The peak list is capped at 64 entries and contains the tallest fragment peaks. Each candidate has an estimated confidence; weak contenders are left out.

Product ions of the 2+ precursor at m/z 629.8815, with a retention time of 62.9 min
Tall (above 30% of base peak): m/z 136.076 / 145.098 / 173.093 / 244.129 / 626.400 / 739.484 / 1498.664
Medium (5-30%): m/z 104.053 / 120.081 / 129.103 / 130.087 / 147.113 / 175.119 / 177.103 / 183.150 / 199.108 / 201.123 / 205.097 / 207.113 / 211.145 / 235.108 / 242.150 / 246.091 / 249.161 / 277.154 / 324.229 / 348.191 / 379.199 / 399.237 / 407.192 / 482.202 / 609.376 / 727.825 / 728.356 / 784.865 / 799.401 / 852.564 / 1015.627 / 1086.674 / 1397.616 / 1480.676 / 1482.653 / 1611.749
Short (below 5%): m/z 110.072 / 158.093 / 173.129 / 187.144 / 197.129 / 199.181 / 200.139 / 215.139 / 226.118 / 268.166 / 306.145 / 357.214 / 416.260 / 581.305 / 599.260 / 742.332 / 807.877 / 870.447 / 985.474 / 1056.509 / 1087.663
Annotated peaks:
- y1 +R, 175.119
- y3 +LQ, 416.260
- y5 +PI, 626.400
- y6 +I, 739.484
- y7 +L, 852.564
- y8 +Y, 1015.627
- y9 +A, 1086.674
- b2 +TA, 173.093
- b3 +A, 244.129
- b4 +Y, 407.192
- y1-NH3, 158.093
- y3-NH3, 399.237
- y5-NH3, 609.376
- b3-H2O, 226.118
- a2, 145.098
- a4, 379.199
- int(IP-CO), 183.150
- int(AY-CO), 207.113
- int(IP), 211.145
- int(AY), 235.108
- int(LQ), 242.150
- int(YL-CO), 249.161
- int(YL), 277.154
- int(AAY), 306.145
- int(LIP), 324.229
- int(AYL), 348.191
- imm Y, 136.076
Assignment: TAAYLIPILQR 0.99
Calculated monoisotopic mass: 1257.7445 Da
Error: +3.1 ppm
Matched intensity: 60%
Cleavages seen: 7 of 10
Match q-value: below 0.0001
Measured neutral mass: 1257.748 Da
Stretches of unproven order: T1-A2, P7-I8, L9-Q10
Probable co-eluting peptide: GFADAAFATFSR (2+, m/z 630.81): b2 205.097, y5 581.305, y8 870.447, y9 985.474, y10 1056.509

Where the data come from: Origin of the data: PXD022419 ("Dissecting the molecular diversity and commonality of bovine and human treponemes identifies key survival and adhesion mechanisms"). Experimental condition: material: cell pellet. Proteolysis: trypsin. Instrument: Q Exactive.